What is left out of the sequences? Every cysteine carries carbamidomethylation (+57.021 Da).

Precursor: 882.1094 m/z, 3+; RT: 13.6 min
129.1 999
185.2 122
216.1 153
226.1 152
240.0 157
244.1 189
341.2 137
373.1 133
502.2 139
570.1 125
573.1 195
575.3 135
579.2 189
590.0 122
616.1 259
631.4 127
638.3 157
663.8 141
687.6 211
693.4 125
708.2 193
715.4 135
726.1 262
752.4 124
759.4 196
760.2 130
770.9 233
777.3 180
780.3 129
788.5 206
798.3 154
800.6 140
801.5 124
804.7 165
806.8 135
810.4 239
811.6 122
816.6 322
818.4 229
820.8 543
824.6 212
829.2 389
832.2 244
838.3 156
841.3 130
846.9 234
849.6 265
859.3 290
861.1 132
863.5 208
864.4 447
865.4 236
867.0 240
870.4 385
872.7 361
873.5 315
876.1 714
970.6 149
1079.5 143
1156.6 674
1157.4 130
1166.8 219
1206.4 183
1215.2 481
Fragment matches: 244.1 (y2 +PK) | 616.1 (y6) | 687.6 (y7 +A) | 816.6 (y8 +E) | 1156.6 (y12) | 1079.5 (y22 2+) | 1166.8 (y24 2+ +SS) | 1215.2 (y25 2+ +P) | 216.1 (b2 +SK) | 788.5 (b8) | 859.3 (b9 +A) | 829.2 (b17 2+) | 864.4 (b18 2+ +A) | 129.1 (y1-H2O) | 226.1 (y2-H2O) | 502.2 (y5-NH3) | 798.3 (y8-H2O) | 841.3 (b9-H2O) | 970.6 (b20-H2O 2+ or y10-H2O) | 876.1 (precursor-H2O 3+) | 1157.4 (y12 isotope)
Candidate sequences:
- SKPSSTEAAPSSKETPAATEAPSSTPK - 99%
Mods: none
Precursor mass error: +7.1 ppm
Share of listed intensity explained: 44%
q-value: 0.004
Protein's organism: Sus scrofa
Observed mass: 2643.306 Da
Cleavage: one end was not made by the enzyme
Order taken from the database: S1-K2, T6-A8, P10-T15, P16-A17, P22-T25, P26-K27

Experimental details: The biological source of the sample is Sus scrofa domesticus. Sample details: strain: Duroc; material: seminal plasma extracellular vesicles; method: nano-LC C18, Orbitrap Fusion Lumos, positive mode, data-dependent acquisition. Enzyme: trypsin. Fragmentation used: HCD. Expect fragment mass errors of up to 0.5 m/z.